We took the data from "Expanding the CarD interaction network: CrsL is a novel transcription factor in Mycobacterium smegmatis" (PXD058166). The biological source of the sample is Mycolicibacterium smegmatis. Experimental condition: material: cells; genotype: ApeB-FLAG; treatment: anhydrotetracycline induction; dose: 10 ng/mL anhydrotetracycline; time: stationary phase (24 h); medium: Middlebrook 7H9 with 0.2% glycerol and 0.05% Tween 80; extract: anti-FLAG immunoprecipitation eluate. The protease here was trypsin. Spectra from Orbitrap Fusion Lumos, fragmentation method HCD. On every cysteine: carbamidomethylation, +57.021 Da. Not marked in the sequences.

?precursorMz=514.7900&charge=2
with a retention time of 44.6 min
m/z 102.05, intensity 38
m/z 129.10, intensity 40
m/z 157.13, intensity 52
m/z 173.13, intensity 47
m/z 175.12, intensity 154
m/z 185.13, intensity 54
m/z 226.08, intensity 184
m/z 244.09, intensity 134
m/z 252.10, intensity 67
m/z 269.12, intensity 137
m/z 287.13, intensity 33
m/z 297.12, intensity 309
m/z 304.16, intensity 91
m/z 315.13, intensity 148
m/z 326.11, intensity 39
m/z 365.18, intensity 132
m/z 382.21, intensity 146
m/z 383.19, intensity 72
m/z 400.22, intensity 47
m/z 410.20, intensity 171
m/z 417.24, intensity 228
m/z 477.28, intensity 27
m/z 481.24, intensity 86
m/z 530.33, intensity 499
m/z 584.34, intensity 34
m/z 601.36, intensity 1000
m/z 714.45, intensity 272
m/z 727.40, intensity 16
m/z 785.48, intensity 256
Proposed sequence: ENALALLER [99%]
Modified residues: none
Formula: C44H77N13O15
Calculated monoisotopic mass: 1027.5662 Da
Precursor error: -0.7 ppm
Bond coverage: 7 of 8
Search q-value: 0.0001
From protein: ABC-type polar-amino-acid transporter (MSMEI_2661, I7G996)
Residues: 134-142
Species: Mycolicibacterium smegmatis
Explained peaks:
  175.12 y(1)
  304.16 y(2)
  417.24 y(3)
  530.33 y(4)
  601.36 y(5)
  714.45 y(6)
  785.48 y(7)
  244.09 b(2)
  315.13 b(3)
  400.22 y(3)-NH3
  584.34 y(5)-NH3
  226.08 b(2)-H2O
  297.12 b(3)-H2O
  410.20 b(4)-H2O
  481.24 b(5)-H2O
  102.05 a(1)
  287.13 a(3)
  157.13 AL-CO internal
  185.13 AL internal